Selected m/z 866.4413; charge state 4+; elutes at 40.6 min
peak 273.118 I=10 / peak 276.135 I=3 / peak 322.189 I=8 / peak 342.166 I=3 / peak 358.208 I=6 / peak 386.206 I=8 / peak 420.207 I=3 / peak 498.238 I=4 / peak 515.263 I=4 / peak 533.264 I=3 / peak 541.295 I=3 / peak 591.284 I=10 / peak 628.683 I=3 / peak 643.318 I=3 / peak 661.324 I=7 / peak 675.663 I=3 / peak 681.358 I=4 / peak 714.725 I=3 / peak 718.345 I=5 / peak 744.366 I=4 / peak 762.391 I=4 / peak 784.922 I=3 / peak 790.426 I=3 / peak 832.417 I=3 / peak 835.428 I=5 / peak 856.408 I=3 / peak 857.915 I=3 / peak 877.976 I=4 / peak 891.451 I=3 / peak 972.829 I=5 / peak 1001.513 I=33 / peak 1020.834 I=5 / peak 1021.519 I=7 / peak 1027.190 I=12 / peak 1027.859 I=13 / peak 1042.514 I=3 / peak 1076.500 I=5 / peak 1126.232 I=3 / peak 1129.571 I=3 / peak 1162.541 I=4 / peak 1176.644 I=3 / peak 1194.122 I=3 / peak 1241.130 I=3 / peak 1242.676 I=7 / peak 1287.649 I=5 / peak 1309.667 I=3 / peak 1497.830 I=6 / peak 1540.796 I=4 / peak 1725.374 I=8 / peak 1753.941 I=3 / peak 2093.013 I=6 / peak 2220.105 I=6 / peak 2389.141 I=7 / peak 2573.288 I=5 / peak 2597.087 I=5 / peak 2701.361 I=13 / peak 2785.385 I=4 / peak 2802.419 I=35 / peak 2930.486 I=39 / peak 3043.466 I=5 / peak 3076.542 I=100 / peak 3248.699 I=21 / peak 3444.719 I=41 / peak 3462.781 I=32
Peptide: TNGIFQTQADIDNYKNAAGVVIQPNAKPGDFR
Assignment confidence: firm, 99%
Not ruled out: none
Mods: none
Molecular formula: C152H236N44O49
Precursor mass error: +1.0 ppm
Backbone bonds with an ion: 16 of 31
From protein: TonB-linked outer membrane protein, SusC/RagA family (SAMN05444388_101374, A0A1M5GE35)
Protein positions: 830-861
Measured neutral mass: 3461.736 Da
Order not fixed by the main ion series: T1-G3, A9-D10, I11-K15, N16-A17, G19-V21, P24-N25, A26-K27, P28-D30, F31-R32
Ion assignments:
| m/z | ion |
|---|---|
| 273.118 | b3 |
| 322.189 | y2 |
| 358.208 | a4 |
| 386.206 | b4 |
| 515.263 | b5-H2O |
| 533.264 | b5 |
| 591.284 | y5 |
| 643.318 | b6-H2O |
| 661.324 | b6 |
| 744.366 | b7-H2O |
| 762.391 | b7 |
| 784.922 | y15^2 |
| 790.426 | y7 |
| 1001.513 | y9 |
| 1076.500 | b10 |
| 1129.571 | y10 |
| 1194.122 | y22^2 |
| 1242.676 | y11 |
| 1497.830 | y14 |
| 1753.941 | y17 |
| 2573.288 | y24 |
| 2701.361 | y25 |
| 2785.385 | y26-NH3 |
| 2802.419 | y26 |
| 2930.486 | y27 |

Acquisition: Taxonomy: Flavobacterium johnsoniae. Enzyme: trypsin. Spectra from timsTOF Pro.